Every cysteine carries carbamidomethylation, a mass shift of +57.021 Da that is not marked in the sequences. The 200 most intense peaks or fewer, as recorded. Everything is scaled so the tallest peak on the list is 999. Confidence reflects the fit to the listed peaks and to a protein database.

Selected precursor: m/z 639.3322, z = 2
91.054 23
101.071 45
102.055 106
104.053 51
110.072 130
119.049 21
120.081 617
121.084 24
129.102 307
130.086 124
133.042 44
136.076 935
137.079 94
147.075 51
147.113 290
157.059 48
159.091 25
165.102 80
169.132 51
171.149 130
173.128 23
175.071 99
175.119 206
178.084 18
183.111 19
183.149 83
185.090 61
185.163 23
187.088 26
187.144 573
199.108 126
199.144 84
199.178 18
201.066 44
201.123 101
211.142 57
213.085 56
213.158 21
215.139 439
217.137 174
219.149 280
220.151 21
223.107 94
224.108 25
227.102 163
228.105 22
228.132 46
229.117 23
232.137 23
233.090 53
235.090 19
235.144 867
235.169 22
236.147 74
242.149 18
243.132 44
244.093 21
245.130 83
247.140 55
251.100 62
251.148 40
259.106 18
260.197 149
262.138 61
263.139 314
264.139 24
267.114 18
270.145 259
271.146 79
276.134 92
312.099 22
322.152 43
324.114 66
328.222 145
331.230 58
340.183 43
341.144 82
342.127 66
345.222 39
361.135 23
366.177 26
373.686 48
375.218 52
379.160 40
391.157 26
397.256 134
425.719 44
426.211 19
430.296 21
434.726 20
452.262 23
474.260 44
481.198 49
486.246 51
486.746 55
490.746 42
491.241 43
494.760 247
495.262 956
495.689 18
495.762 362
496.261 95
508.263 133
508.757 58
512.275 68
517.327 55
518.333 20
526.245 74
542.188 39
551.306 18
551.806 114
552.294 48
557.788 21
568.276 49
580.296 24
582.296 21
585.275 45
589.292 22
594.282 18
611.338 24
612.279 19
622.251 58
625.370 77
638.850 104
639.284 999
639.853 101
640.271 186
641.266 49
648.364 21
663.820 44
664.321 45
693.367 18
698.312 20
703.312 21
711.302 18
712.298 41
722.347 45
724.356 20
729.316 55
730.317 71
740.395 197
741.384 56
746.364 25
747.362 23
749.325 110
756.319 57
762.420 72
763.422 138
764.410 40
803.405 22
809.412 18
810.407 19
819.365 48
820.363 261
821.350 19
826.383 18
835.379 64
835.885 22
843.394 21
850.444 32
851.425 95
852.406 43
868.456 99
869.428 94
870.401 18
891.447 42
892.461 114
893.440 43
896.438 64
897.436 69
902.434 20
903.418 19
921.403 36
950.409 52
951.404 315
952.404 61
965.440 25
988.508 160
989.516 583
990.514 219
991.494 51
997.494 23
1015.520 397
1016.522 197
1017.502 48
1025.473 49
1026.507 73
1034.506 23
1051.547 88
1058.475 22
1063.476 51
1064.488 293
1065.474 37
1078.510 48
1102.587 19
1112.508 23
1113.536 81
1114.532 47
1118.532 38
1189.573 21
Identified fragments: 147.113 is y1; 260.197 is y2; 397.256 is y3; 625.370 is y5; 740.395 is y6; 868.456 is y7; 434.726 is y7^2; 1015.520 is y8; 508.263 is y8^2; 263.139 is b2; 129.102 is y1-H2O; 130.086 is y1-NH3; 495.262 is y4-NH3; 850.444 is y7-H2O; 851.425 is y7-NH3; 426.211 is y7-NH3^2; 245.130 is b2-H2O; 1113.536 is b9-H2O; 235.144 is a2; 366.177 is int(IDH); 101.071 is imm. Q; 110.072 is imm. H; 120.081 is imm. F; 136.076 is imm. Y; 121.084 is imm. F isotope; 137.079 is imm. Y isotope; 236.147 is a2 isotope; 264.139 is b2 isotope; 496.261 is y4-NH3 isotope; 1016.522 is y8 isotope; 1114.532 is b9-H2O isotope
Match: YVFQDIDHLK
Posterior probability: 99%
Calculated mass: 1276.6452 Da
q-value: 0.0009
Precursor neutral mass: 1276.650 Da
Residues the ladder does not order: Y1-V2, I6-D7

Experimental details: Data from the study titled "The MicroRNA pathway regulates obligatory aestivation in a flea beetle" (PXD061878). Taxon: Psylliodes chrysocephalus. The sample: material: whole body, adult females (pool of 4). The proteins underwent trypsin digestion. How were the spectra acquired? On Q Exactive, using HCD.